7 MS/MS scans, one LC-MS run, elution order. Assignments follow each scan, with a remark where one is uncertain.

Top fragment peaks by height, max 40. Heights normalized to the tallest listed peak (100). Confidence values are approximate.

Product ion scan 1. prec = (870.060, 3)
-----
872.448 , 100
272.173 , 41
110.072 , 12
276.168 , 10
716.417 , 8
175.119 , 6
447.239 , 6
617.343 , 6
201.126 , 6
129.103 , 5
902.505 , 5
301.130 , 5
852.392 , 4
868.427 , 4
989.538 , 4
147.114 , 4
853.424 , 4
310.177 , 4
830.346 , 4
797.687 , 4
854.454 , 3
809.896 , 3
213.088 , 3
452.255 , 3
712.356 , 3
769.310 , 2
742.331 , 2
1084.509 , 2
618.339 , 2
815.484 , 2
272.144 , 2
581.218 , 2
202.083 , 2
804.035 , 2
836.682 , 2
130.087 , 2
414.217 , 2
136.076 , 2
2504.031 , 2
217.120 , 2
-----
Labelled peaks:
147.114: y(1) +K
310.177: y(2) +Y
447.239: y(3) +H
617.343: y(5) +GL
716.417: y(6) +V
815.484: y(7) +V
902.505: y(8) +S
989.538: y(9) +S
129.103: y(1)-18
130.087: y(1)-17
581.218: b(5)-17
414.217: int. LHY
110.072: imm(H)
136.076: imm(Y)
Peptide call: QMNHSTSSSN(deam)GNGSNNSSVVGLHYK at M+1
Match confidence: speculative
Runners-up: QMNHSTSSSNGN(deam)GSNNSSVVGLHYK at M+1 [speculative]; QMNHSTSSSNGNGSNN(deam)SSVVGLHYK at M+1 [speculative]; QMNHSTSSSNGNGSN(deam)NSSVVGLHYK at M+1 [speculative]
Precursor neutral mass: 2607.158 Da (M+1 peak)

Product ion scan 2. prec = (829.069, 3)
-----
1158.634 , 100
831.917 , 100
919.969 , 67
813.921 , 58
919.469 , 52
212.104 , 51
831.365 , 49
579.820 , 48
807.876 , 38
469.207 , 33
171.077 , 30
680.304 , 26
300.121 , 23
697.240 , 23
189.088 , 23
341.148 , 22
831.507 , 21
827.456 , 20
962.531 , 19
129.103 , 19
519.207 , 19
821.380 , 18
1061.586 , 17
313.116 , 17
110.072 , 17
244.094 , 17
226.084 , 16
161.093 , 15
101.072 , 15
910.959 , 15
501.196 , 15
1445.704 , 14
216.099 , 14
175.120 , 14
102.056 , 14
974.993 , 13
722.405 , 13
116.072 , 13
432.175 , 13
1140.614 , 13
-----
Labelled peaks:
244.094: b(2) +QD
432.175: b(4) +ST
129.103: y(1)-18
226.084: b(2)-18
313.116: b(3)-18
101.072: a(1)
216.099: a(2)
110.072: imm(H)
Peptide call: QDSTHIHYSQVM(ox)KKDTNGNHK at M+1
Match confidence: tentative
Precursor neutral mass: 2484.185 Da (M+1 peak)

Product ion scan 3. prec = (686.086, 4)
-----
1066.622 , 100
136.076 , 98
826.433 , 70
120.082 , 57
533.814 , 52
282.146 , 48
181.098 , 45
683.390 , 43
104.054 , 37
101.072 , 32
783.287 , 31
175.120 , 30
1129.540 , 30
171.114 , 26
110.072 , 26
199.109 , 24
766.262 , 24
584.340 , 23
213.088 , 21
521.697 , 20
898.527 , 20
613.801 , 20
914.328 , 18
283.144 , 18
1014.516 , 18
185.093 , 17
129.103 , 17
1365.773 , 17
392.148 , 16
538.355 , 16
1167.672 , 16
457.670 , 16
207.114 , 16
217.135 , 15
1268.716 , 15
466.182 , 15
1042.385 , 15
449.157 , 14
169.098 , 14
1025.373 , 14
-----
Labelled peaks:
175.120: y(1) +R
538.355: y(4) +HLL
898.527: y(7) +NVF
1066.622: y(9) +PA
533.814: y(9)(2+)
1167.672: y(10) +T
584.340: y(10)(2+)
1268.716: y(11) +T
1365.773: y(12) +P
683.390: y(12)(2+)
783.287: b(6)
392.148: b(6)(2+)
914.328: b(7) +M
457.670: b(7)(2+)
1042.385: b(8) +Q
521.697: b(8)(2+)
766.262: b(6)-17
449.157: b(7)-17(2+)
1025.373: b(8)-17
101.072: a(1)
169.098: int. PA
171.114: int. VA
181.098: int. PT-18
199.109: int. PT
283.144: int. PAN
104.054: imm(M)
110.072: imm(H)
120.082: imm(F)
136.076: imm(Y)
Peptide call: QHQDC(cam)NMQVAYPTTPANVFHLLR at M+1
Match confidence: good
Calculated mass: 2739.3010 Da
Share of listed intensity explained: 75%
Cleavages seen: 10 of 22
Precursor neutral mass: 2740.315 Da (M+1 peak)
Order not fixed by the main ion series: Q1-N6, V9-Y11, P15-A16, N17-F19, H20-L22

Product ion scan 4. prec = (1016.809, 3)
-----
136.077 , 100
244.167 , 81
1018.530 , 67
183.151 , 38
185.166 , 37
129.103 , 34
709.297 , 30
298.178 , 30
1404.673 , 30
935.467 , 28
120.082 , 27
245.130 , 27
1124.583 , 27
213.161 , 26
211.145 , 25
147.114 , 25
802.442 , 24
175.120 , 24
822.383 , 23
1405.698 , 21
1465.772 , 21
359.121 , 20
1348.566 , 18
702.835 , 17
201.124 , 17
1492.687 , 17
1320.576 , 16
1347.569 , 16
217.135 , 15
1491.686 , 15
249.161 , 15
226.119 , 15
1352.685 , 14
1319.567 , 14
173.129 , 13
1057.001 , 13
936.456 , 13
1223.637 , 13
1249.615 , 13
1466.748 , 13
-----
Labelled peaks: nothing assigned
Peptide call: not identified
Precursor neutral mass: 3047.405 Da

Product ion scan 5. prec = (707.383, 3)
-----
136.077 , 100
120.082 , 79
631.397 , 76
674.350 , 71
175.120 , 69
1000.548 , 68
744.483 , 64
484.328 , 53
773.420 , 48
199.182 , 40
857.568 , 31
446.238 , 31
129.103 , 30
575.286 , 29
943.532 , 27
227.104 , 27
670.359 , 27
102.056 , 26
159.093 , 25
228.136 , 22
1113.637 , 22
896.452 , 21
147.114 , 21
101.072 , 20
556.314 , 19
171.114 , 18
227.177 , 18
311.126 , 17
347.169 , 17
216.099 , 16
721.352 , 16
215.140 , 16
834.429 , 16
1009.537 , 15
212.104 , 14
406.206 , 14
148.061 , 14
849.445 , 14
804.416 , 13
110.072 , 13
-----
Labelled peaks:
175.120: y(1) +R
484.328: y(4) +PIV
631.397: y(5) +F
744.483: y(6) +I
857.568: y(7) +L
102.056: imm(E)
120.082: imm(F)
136.077: imm(Y)
Peptide call: YDGNAALISNNELIFPIVR at M+1
Match confidence: good
Calculated mass: 2118.1110 Da
Share of listed intensity explained: 39%
Cleavages seen: 5 of 18
Precursor neutral mass: 2119.127 Da (M+1 peak)
Order not fixed by the main ion series: Y1-E12, P16-V18

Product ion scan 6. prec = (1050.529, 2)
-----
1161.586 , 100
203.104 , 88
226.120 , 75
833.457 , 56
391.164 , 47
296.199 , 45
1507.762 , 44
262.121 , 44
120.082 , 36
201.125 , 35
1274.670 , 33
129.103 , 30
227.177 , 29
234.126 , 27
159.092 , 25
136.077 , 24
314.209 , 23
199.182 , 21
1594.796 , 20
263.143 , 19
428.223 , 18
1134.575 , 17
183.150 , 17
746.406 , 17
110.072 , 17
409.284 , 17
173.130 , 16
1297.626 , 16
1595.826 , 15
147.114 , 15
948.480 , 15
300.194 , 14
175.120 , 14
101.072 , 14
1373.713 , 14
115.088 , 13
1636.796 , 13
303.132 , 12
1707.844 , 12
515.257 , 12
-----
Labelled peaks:
175.120: y(1) +R
833.457: y(7)
948.480: y(8) +D
1134.575: y(9) +W
1297.626: y(10) +Y
1507.762: y(12) +PI
1594.796: y(13) +S
262.121: b(2) +NF
391.164: b(3) +E
234.126: a(2)
120.082: imm(F)
136.077: imm(Y)
159.092: imm(W)
Peptide call: NFELSPIYWDGPIYEVR at M+2
Match confidence: firm
Calculated mass: 2097.0207 Da
Share of listed intensity explained: 34%
Cleavages seen: 9 of 16
Precursor neutral mass: 2099.043 Da (M+2 peak)
Order not fixed by the main ion series: N1-F2, P6-I7, G11-V16

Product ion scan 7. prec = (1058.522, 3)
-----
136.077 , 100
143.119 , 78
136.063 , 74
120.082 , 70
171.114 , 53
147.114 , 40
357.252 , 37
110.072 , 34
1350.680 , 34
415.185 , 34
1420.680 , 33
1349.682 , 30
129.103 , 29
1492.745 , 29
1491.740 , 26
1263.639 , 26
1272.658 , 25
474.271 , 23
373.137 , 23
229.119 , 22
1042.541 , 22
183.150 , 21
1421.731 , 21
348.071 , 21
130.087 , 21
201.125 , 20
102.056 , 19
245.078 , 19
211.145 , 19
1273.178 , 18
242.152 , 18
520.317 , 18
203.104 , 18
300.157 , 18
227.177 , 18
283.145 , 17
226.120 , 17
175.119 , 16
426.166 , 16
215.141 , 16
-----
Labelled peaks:
147.114: y(1) +K
357.252: y(3) +PI
520.317: y(4) +Y
1263.639: y(11)
1350.680: y(12) +S
1492.745: y(14) +AA
171.114: b(2) +GL
300.157: b(3) +E
415.185: b(4) +D
129.103: y(1)-18
130.087: y(1)-17
143.119: a(2)
183.150: int. PI-28
201.125: int. DL-28
211.145: int. PI
229.119: int. DL
245.078: int. ED
373.137: int. GDEA
426.166: int. DFY
102.056: imm(E)
110.072: imm(H)
120.082: imm(F)
136.077: imm(Y)
Peptide call: GLEDLDFYIGDEALEAASGSQ(deam)YGLHYPIK at M+1
Match confidence: good
Runners-up: GLEDLDFYIGDEALEAASGSQYGLHYPIK at M+2 [speculative]
Deamidation and a 13C precursor both add about 1 Da.
Calculated mass: 3171.4924 Da
Share of listed intensity explained: 65%
Cleavages seen: 9 of 28
Precursor neutral mass: 3172.544 Da (M+1 peak)
Order not fixed by the main ion series: G1-L2, L5-E15, G19-H25, P27-I28

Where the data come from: Source species: Candida albicans. Experimental condition: material: isolated mitochondria; extract: FASP trypsin digest. Protein digestion was performed with trypsin. Setup: LTQ Orbitrap Elite, HCD.